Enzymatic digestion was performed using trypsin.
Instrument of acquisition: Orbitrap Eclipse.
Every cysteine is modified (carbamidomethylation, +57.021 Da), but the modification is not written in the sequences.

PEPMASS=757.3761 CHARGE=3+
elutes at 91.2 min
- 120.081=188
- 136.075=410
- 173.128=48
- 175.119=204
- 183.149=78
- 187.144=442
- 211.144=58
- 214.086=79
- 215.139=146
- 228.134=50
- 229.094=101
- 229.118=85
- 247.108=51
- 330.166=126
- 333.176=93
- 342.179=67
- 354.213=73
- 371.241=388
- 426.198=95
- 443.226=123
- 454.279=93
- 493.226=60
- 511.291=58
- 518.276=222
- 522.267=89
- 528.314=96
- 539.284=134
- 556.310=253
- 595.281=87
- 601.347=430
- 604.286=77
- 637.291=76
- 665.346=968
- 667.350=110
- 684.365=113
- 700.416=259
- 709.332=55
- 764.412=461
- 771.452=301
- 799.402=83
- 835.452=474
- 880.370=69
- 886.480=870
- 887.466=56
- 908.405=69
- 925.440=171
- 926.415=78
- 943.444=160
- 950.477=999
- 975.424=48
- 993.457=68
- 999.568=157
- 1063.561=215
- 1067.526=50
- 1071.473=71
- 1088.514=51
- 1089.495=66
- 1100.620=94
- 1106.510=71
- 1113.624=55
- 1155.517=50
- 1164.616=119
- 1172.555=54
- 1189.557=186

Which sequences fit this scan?
TLNNIQDGSYTIDAVFM[Oxidation]PVR
Certainty: almost certain, 99%

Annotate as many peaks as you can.
immonium F at 120.081; immonium Y at 136.075; y1 at 175.119; a2 at 187.144; b2 at 215.139; LN internal at 228.134; NN internal at 229.094; ID internal at 229.118; TID internal at 330.166; y5++ at 333.176; LNN internal at 342.179; y3-NH3 at 354.213; y3 at 371.241; b4-NH3 at 426.198; b4 at 443.226; y4-CH4SO at 454.279; YTID internal at 493.226; y4 at 518.276; a5 at 528.314; b5-NH3 at 539.284; b5 at 556.310; y5-CH4SO at 601.347; y5 at 665.346; b6 at 684.365; y6-CH4SO at 700.416; y6 at 764.412; y7-CH4SO at 771.452; b7 at 799.402; y7 at 835.452; y8-CH4SO at 886.480; b9-H2O at 925.440; b9-NH3 at 926.415; b9 at 943.444; y8 at 950.477; y9-CH4SO at 999.568; y9 at 1063.561; b10-NH3 at 1089.495; b10 at 1106.510; y10 at 1164.616; b11-H2O at 1189.557

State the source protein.
DNA-directed RNA polymerase subunit alpha (rpoA, P13911, Pisum sativum), residues 160 to 179.

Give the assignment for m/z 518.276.
For m/z 518.276, the assignment is y4: the last 4 residues (MPVR), charge 1+.

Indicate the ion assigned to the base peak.
The peak at m/z 950.477 belongs to y8, i.e. the last 8 residues (DAVFMPVR), charge 1+.

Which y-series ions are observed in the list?
y1, y3, y4, y5, y6, y7, y8, y9 and y10.